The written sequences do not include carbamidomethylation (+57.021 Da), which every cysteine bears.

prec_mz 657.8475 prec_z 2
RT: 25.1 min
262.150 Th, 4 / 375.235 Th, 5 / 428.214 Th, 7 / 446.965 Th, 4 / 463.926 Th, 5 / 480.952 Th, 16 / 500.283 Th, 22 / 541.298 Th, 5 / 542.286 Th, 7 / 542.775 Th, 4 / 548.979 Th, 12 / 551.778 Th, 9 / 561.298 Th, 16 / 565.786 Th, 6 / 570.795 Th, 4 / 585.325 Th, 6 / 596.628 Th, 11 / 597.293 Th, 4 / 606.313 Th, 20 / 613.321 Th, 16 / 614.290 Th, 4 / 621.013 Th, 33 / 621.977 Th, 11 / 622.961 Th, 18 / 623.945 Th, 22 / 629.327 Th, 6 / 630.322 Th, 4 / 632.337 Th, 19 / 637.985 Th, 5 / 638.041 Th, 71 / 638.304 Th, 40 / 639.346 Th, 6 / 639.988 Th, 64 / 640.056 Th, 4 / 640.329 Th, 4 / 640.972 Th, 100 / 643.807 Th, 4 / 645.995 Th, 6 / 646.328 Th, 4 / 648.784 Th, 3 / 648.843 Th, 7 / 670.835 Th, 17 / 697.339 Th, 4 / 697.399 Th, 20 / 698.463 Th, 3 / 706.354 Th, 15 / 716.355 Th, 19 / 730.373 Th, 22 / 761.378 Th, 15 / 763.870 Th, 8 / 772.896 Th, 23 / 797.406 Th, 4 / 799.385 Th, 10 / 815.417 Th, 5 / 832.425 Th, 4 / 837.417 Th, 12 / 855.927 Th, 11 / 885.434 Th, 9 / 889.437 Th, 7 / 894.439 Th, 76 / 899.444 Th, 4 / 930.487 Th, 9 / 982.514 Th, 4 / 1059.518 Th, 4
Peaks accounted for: 500.283 [y(4)], 629.327 [y(5)], 730.373 [y(6)], 930.487 [y(8)], 1059.518 [y(9)], 565.786 [y(10)++], 585.325 [b(6)], 815.417 [b(8)], 797.406 [b(8)-H2O], 648.843 [prec-H2O++]
Top hit: LAAESITEPEVR
Confidence: 0.99
Modified residues: none
Chemical formula: C56H95N15O21
Calculated mass: 1313.6827 Da
Precursor mass error: -1.7 ppm
Share of listed intensity explained: 10%
Cleavages seen: 6 of 11
Protein: Arginine deiminase (arcA, E9KNS4)
Protein positions: 73-84
Organism: Staphylococcus aureus
Precursor neutral mass: 1313.680 Da
Order taken from the database: L1-A2, S5-I6, P9-R12

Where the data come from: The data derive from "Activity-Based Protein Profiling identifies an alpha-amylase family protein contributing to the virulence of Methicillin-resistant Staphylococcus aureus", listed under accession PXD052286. Material from Staphylococcus aureus was analysed. The peptides come from proteins digested with trypsin. Which instrument and fragmentation? LTQ Orbitrap and CID.